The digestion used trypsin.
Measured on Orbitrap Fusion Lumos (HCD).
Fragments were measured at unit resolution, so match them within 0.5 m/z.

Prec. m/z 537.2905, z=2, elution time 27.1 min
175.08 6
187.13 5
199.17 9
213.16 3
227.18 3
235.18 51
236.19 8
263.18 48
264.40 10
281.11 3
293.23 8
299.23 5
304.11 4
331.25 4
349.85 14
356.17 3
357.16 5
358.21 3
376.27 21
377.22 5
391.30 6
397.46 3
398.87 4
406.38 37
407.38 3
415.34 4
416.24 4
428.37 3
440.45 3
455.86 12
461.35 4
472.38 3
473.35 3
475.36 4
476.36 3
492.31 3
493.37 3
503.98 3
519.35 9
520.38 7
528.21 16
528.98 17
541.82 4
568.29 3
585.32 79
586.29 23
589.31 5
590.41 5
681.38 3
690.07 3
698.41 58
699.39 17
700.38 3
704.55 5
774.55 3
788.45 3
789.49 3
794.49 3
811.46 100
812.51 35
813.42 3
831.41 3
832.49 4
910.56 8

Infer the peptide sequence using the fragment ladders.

Precursor at m/z 537.2905 and 2+, hence neutral mass 1072.566 Da.

y series read C-terminus first; origin at water plus a proton (19.018):
y1 175.08: +156.06 = R
y2 304.11: +129.03 = E
y3 391.30: +87.19 = S
y5 585.32: +194.02 = a gap, perhaps G + H, or P + P
y6 698.41: +113.09 = L/I
y7 811.46: +113.05 = L/I
y8 910.56: +99.10 = V
Beyond the last y ion, up to the whole peptide (MH+): 163.01 = Y

Start at 1.007 (a proton) and follow the b series from the N-terminus:
b2 263.18: +262.17 = a gap, perhaps D + F, or D + M(+15.99), or M + M, or V + Y
b3 376.27: +113.09 = L/I

From these steps alone: YVLL[194.02 Da]SER. L = Leu or Ile.

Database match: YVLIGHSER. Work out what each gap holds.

GH weighs 194.080, for the gap of 194.02.
Its calculated mass is 1072.567 Da, and the precursor gives 1072.566.

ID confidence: 99%
Fragment matches: [(175.08, "y1"), (235.18, "a2"), (263.18, "b2"), (304.11, "y2"), (349.85, "y6++"), (376.27, "b3"), (377.22, "b3 13C"), (391.30, "y3"), (406.38, "y7++"), (455.86, "y8++"), (461.35, "a4"), (568.29, "y5-NH3"), (585.32, "y5"), (586.29, "y5 13C"), (681.38, "y6-NH3"), (698.41, "y6"), (699.39, "y6 13C"), (794.49, "y7-NH3"), (811.46, "y7"), (812.51, "y7 13C"), (910.56, "y8")]